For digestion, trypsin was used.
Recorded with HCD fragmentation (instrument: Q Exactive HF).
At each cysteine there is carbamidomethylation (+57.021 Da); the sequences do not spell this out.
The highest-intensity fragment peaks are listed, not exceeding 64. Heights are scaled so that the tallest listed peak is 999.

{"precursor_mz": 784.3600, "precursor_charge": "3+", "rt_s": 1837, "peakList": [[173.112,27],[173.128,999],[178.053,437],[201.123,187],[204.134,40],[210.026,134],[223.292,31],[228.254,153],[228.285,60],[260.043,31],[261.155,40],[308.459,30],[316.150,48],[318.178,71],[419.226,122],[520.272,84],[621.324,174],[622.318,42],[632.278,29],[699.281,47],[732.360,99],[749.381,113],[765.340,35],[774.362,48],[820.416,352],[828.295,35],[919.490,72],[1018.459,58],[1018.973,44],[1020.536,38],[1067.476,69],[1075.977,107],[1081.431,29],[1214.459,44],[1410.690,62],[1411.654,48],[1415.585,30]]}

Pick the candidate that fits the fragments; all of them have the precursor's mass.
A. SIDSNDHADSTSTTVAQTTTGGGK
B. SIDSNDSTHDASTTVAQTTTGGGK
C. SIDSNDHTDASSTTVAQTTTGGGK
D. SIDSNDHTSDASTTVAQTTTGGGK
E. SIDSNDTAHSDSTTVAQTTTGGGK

E. b and y ions matched to peaks: 14 for A, 14 for B, 14 for C, 14 for D and 16 for E.

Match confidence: 0.99
Peak identities:
y2	204.134
y3	261.155
y4	318.178
y5	419.226
y6	520.272
y7	621.324
y8	749.381
y9	820.416
y10	919.490
y11	1020.536
y15	1410.690
y16^2	774.362
y21^2	1018.459
y22^2	1075.977
b2	201.123
b3	316.150
y8-NH3	732.360
y22-NH3^2	1067.476
a2	173.128